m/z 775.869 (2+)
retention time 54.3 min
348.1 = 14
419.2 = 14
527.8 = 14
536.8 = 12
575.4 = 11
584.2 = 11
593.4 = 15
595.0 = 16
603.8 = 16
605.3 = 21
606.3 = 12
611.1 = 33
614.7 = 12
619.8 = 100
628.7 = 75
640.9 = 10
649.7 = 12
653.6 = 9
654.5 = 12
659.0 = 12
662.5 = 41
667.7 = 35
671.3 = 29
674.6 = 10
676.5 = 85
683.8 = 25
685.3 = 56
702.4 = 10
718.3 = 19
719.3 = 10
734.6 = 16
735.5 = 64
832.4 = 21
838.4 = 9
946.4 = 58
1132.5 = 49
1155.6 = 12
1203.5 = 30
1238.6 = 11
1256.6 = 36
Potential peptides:
- ALYAWNNGHQTLY (confidence 99%)
Molecular formula: C72H99N19O20
Theoretical neutral mass: 1549.7314 Da
Explained intensity: 44%
Bonds covered: 9 of 12
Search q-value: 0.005
Measured neutral mass: 1549.723 Da
Specificity: one end was not made by the enzyme
Order not shown by the fragments: A1-L2, G8-Q10
Annotation: {"b11++": 628.7, "y8": 946.4, "b12++": 685.3, "y9": 1132.5, "b11": 1256.6, "y10": 1203.5, "y11++": 683.8, "y7": 832.4, "b5": 605.3, "y6": 718.3, "y10-H2O++": 593.4, "b4": 419.2, "b3": 348.1, "b10": 1155.6, "b11-H2O": 1238.6, "b6-NH3": 702.4}

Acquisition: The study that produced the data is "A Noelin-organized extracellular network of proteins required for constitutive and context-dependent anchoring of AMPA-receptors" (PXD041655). Organisms in this study: Mus musculus and Rattus norvegicus. Recorded for this sample: method: Orbitrap Elite, nanoLC-MS/MS, CID top-10, positive; genotype: wild type; treatment: affinity purification with anti-His-tag antibody. Digest: trypsin. Fragmentation method: CID. Expect fragment mass errors of up to 0.5 m/z.